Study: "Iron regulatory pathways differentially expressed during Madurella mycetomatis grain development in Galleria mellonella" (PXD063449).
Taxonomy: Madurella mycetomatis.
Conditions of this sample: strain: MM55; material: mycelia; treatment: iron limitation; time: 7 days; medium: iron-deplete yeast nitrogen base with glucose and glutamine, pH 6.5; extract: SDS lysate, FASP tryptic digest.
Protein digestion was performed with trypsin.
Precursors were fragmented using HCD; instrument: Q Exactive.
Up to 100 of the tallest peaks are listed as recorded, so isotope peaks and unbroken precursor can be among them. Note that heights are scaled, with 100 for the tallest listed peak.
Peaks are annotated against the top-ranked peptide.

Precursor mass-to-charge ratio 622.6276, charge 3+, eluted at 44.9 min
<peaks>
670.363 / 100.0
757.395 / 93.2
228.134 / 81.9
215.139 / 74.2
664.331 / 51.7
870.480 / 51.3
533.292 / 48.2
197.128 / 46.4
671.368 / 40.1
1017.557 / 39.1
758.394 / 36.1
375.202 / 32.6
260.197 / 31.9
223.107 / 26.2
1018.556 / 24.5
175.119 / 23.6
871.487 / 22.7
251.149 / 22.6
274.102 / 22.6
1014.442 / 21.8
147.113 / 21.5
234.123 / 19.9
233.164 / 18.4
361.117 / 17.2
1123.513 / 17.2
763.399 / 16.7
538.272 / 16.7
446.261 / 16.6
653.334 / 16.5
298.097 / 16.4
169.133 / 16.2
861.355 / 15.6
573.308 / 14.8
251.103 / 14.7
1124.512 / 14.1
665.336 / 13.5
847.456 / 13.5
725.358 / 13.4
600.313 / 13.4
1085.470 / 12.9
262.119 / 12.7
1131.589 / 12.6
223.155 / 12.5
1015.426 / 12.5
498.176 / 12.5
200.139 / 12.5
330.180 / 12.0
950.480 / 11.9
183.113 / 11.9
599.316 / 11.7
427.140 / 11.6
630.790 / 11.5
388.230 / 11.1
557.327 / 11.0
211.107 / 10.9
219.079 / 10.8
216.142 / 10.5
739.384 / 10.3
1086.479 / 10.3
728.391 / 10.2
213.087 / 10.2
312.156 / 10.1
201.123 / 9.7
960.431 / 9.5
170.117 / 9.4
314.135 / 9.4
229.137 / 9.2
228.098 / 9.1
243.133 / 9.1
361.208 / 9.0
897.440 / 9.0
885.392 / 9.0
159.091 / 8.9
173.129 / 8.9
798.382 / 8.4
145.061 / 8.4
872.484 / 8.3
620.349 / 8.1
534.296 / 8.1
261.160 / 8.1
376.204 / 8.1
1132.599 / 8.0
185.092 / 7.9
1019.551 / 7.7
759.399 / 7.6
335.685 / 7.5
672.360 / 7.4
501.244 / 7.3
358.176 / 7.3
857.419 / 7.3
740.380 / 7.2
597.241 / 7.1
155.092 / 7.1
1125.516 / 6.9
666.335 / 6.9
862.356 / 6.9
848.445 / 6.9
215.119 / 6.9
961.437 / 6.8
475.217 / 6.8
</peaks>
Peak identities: 147.113 [y1] | 215.119 [y4-NH3++] | 215.139 [a2] | 216.142 [a2 M+1] | 243.133 [b2] | 260.197 [y2] | 274.102 [SGE internal] | 312.156 [b3-H2O] | 361.117 [C(cam)EA internal] | 427.140 [HC(cam)E internal] | 446.261 [y4] | 475.217 [b4-H2O] | 498.176 [HC(cam)EA internal] | 501.244 [SYLH internal] | 533.292 [y5] | 534.296 [y5 M+1] | 630.790 [y11++] | 664.331 [y6] | 665.336 [y6 M+1] | 666.335 [y6 M+2] | 725.358 [b6-H2O] | 763.399 [y7] | 885.392 [b7-H2O] | 1014.442 [b8-H2O] | 1085.470 [b9-H2O] | 1086.479 [b9-H2O M+1] | 1123.513 [y10] | 1124.512 [y10 M+1] | 1125.516 [y10 M+2]
Proposed peptide: EISYLHC(cam)EAVMSGELK
Confidence: 0.99
Lower-ranked matches: none
Mods: carbamidomethylation on C7
Molecular formula: C80H128N20O27S2
Calculated mass: 1864.8699 Da
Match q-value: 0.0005
Source protein: glutamine--fructose-6-phosphate transaminase (isomerizing) (MMYC01_206303, A0A175VXW8)
Organism: Madurella mycetomatis
Precursor neutral mass: 1864.861 Da
Residues whose order the peaks leave open: E1-I2, S3-L5, C7-A9, G13-E14